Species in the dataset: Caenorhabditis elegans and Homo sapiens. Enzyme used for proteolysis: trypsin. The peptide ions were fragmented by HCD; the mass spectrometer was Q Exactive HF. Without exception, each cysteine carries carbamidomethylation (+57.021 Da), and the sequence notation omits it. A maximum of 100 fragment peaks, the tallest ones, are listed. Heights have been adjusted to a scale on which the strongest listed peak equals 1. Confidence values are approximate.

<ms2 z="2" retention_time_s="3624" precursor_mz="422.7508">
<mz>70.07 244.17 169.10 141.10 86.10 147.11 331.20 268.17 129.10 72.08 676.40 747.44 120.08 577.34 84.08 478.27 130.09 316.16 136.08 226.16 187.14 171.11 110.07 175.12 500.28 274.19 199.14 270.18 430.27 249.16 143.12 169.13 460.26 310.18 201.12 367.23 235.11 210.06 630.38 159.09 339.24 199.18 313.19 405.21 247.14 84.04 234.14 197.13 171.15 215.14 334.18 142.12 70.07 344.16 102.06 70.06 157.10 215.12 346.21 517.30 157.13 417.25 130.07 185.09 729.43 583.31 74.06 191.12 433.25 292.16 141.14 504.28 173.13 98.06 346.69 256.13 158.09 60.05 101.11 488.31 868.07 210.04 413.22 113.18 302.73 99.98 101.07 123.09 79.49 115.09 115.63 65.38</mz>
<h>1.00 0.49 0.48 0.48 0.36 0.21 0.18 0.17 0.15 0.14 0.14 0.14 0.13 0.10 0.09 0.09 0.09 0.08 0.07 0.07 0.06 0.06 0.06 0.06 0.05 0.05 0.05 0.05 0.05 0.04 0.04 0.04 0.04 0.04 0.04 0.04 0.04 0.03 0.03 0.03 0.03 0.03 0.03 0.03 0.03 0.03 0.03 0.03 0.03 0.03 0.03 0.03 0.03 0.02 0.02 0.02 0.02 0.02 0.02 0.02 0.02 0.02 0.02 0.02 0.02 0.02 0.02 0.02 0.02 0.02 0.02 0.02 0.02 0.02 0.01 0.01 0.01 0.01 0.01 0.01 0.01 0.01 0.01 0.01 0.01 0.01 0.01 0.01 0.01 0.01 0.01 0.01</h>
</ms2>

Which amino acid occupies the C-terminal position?
Lysine (K)

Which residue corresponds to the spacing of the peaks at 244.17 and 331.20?
The gap comes to 87.03. The residue that fits is serine (S), residue mass 87.03.

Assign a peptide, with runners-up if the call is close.
PAVVFSPK
Match probability: 99%

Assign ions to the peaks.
[(70.07, "immonium P"), (244.17, "y2+"), (169.10, "b2+"), (141.10, "a2+"), (147.11, "y1+"), (331.20, "y3+"), (268.17, "b3+"), (129.10, "y1-H2O+"), (72.08, "immonium V"), (676.40, "y6+"), (747.44, "y7+"), (120.08, "immonium F"), (577.34, "y5+"), (84.08, "immonium K-NH3"), (478.27, "y4+"), (130.09, "y1-NH3+"), (316.16, "internal VFS-H2O"), (226.16, "y2-H2O+"), (171.11, "internal AV"), (199.14, "internal VV"), (270.18, "internal AVV"), (143.12, "internal AV-CO"), (460.26, "y4-H2O+"), (367.23, "b4+"), (235.11, "internal FS"), (339.24, "a4+"), (313.19, "y3-H2O+"), (247.14, "internal VF"), (171.15, "internal VV-CO"), (334.18, "internal VFS"), (157.10, "internal SP-CO"), (346.21, "internal VVF"), (417.25, "internal AVVF"), (185.09, "internal SP"), (729.43, "y7-H2O+"), (433.25, "internal VVFS"), (60.05, "immonium S"), (101.11, "immonium K")]

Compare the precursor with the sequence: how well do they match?
Calculated m/z 422.7500 implies an error of +1.9 ppm.

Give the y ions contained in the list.
y1, y2, y3, y4, y5, y6 and y7.

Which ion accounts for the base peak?
What appears at m/z 70.07 is immonium P, namely the immonium ion of proline.